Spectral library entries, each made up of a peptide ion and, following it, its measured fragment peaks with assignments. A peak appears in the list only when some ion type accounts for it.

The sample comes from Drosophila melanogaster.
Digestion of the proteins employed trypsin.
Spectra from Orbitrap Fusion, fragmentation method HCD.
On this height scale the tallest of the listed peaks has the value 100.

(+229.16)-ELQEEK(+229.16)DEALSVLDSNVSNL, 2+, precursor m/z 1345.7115
187.107  7 SV internal
202.082  13 SN internal
229.119  9 y2-NH3
230.170  90 tag ion
317.109  9 DSN internal
331.217  19 a1
359.212  35 b1
472.296  16 b2
600.354  14 b3
729.399  14 b4
822.447  66 b10++
856.957  72 b11-H2O++
858.443  16 b5
865.963  100 b11++
906.491  39 b12-H2O++
915.497  49 b12++
963.034  7 b13-H2O++
972.040  31 b13++
1020.544  14 b14-H2O++
1029.554  92 b14++
1064.067  12 b15-H2O++
1073.068  19 b15++
1121.085  15 b16-H2O++
1130.091  56 b16++
1179.625  9 b17++
1330.729  33 b7
1459.771  14 b8
1530.798  18 b9
1643.879  17 b10
1712.906  11 b11-H2O
1730.921  11 b11
P(correct): 99%

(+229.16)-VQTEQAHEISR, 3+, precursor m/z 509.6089
110.071  100 immonium H
112.087  4 immonium R-NH3
158.092  9 y1-NH3
175.119  25 y1
181.108  6 AH-CO internal
209.103  9 AH internal
230.170  18 tag ion
239.113  6 HE-CO internal
245.124  14 y2-NH3
249.097  4 HE-H2O internal
262.150  9 y2
267.108  14 HE internal
301.243  10 a1
320.134  5 AHE-H2O internal
321.171  26 y5++
329.238  32 b1
338.145  9 AHE internal
356.689  4 y6++
362.182  5 HEI-H2O internal
375.234  32 y3
380.192  5 HEI internal
412.206  3 y7-NH3++
429.302  4 a2
457.296  46 b2
486.267  12 y4-H2O
504.277  56 y4
512.273  4 b7++
530.349  8 a3
540.333  15 b3-H2O
558.344  35 b3
576.794  3 b8++
624.309  6 y5-NH3
641.335  43 y5
659.392  15 a4
669.376  4 b4-H2O
687.386  47 b4
712.372  26 y6
787.450  11 a5
815.445  33 b5
823.401  7 y7-NH3
840.429  11 y7
858.486  4 a6
886.481  19 b6
969.474  5 y8
1070.519  6 y9
P(correct): 99%

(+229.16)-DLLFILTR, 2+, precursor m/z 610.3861
120.081  34 immonium F
158.092  15 y1-NH3
175.119  52 y1
227.174  10 LL internal
230.170  17 tag ion
233.164  14 LF-CO internal
261.160  12 LF internal
345.197  35 b1
374.244  24 LLF internal
430.285  10 a2
458.281  22 b2
502.335  14 y4
571.365  53 b3
649.405  14 y5
690.438  17 a4
718.432  100 b4
831.518  28 b5
875.572  50 y7
P(correct): 99%